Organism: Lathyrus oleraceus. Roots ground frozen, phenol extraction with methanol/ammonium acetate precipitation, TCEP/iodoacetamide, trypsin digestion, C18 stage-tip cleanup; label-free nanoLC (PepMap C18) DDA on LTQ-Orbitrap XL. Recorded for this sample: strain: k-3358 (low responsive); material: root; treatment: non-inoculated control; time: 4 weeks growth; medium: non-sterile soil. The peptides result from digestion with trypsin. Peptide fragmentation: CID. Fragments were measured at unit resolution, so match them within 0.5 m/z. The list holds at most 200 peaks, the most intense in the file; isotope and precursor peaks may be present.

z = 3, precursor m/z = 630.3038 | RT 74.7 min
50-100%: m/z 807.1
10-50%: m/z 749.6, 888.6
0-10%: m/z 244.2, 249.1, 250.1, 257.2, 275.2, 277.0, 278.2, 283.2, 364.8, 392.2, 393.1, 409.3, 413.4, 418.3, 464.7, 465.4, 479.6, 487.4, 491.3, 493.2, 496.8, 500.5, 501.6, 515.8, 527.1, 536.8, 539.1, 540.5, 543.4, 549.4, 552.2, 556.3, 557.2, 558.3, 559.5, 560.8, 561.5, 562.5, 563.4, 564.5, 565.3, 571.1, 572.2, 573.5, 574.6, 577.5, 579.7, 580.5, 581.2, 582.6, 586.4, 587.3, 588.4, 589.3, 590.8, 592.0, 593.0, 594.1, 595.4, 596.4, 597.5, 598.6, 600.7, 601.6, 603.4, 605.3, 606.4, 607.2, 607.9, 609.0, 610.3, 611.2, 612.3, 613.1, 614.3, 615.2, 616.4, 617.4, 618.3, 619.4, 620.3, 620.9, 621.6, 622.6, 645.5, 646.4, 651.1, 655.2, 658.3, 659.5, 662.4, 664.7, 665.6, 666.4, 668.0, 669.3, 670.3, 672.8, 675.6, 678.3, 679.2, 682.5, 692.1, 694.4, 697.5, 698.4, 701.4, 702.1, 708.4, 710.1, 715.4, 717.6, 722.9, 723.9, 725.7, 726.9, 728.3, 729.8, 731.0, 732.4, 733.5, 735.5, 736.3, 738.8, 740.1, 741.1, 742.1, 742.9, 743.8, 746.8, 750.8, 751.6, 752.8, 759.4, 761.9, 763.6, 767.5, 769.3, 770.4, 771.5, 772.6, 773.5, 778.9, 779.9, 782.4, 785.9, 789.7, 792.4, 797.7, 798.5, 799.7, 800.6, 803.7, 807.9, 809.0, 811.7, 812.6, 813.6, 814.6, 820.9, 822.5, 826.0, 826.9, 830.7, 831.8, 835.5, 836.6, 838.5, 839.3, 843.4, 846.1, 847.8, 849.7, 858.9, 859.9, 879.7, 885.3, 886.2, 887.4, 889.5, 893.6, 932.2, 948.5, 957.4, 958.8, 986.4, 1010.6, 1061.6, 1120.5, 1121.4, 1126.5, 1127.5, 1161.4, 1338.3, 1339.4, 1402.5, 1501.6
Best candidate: IYDYDVYNDLGAPDKK - very high, 99%
PTMs: none
Elemental formula: C86H125N19O29
Monoisotopic mass: 1887.8891 Da
Intensity explained: 65%
Backbone bonds with an ion: 5 of 15
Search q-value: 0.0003
Observed mass: 1887.890 Da
Fragment ions:
| m/z | ion |
|---|---|
| 249.1 | a2 |
| 277.0 | b2 |
| 610.3 | y11^2 |
| 668.0 | y12^2 |
| 749.6 | y13^2 |
| 807.1 | y14^2 |
| 888.6 | y15^2 |